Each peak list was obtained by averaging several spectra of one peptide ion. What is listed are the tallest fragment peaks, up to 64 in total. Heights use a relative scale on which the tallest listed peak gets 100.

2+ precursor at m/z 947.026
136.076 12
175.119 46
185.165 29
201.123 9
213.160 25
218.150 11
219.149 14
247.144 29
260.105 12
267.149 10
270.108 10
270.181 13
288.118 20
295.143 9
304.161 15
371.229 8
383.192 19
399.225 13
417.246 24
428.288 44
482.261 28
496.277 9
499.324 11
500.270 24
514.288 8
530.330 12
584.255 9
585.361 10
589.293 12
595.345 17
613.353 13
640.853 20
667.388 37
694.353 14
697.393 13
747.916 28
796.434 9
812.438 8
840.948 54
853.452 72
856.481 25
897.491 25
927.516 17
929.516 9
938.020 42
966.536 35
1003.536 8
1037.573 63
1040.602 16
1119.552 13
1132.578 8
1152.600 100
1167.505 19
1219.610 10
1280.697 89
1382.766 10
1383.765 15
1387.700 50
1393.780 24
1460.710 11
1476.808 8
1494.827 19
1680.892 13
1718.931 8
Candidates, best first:
1) VLGETIKDALGEHILER [near certain, 99%]
PTMs: none; Molecular formula: C83H141N23O27; Monoisotopic mass: 1892.0367 Da; Explained intensity: 73%; Protein: Phosphoenolpyruvate carboxylase (ppc, P00864); Residues: 18-34; Organism: Escherichia coli
Fragment matches: 175.119: y1, 185.165: a2, 213.160: b2, 270.108: internal-GET-H2O, 270.181: b3, 288.118: internal-GET, 304.161: y2, 371.229: a4, 399.225: b4, 417.246: y3, 482.261: b5-H2O, 500.270: b5, 530.330: y4, 585.361: a6, 595.345: b6-H2O, 613.353: b6, 640.853: y11++, 667.388: y5, 697.393: y12++, 747.916: y13++, 796.434: y6, 812.438: y14++, 840.948: y15++, 853.452: y7, 856.481: b8, 897.491: y16++, 927.516: b9, 938.020: prec-H2O++, 966.536: y8, 1037.573: y9, 1040.602: b10, 1152.600: y10, 1280.697: y11, 1393.780: y12, 1476.808: b14, 1494.827: y13, 1680.892: y15, 1718.931: b16

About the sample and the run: The sample material stems from Escherichia coli. Acquired with HCD fragmentation.